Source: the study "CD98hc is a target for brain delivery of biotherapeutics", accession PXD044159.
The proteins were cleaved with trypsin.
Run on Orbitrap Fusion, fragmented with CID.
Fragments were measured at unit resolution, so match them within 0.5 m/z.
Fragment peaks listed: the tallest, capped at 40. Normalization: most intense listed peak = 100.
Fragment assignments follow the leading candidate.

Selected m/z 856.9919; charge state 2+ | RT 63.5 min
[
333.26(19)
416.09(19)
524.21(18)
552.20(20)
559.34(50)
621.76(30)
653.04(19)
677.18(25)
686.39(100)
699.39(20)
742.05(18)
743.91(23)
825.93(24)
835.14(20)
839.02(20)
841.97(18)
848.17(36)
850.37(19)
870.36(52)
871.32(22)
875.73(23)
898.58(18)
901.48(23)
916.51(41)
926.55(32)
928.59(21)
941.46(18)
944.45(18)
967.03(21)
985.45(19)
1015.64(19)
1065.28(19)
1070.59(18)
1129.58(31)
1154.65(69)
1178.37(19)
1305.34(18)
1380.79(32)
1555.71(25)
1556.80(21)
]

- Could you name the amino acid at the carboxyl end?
  It is arginine (R).

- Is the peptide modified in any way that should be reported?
  The answer is yes: a TMT 6/10/11-plex tag on K8.

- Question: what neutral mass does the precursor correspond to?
  Evaluating 2 × (m/z − 1.00728) gives 1711.969 Da.

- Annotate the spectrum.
  333.26	y(3) +GTR
559.34	y(5) +PE
916.51	y(6) +K(+229.16)
1015.64	y(7) +V
1129.58	y(8) +N
621.76	y(9)^2+ +L
686.39	y(10)^2+ +E
743.91	y(11)^2+ +D
1154.65	b(8)
1380.79	b(10) +PE
898.58	y(6)-18
848.17	precursor-18^2+

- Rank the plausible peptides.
  IIDELNVK(+229.16)PEGTR
Match confidence: almost certain, 99%
Other candidates: -

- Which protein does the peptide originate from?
  Collagen alpha-3(VI) chain (COL6A3, P12111), residues 862 to 874.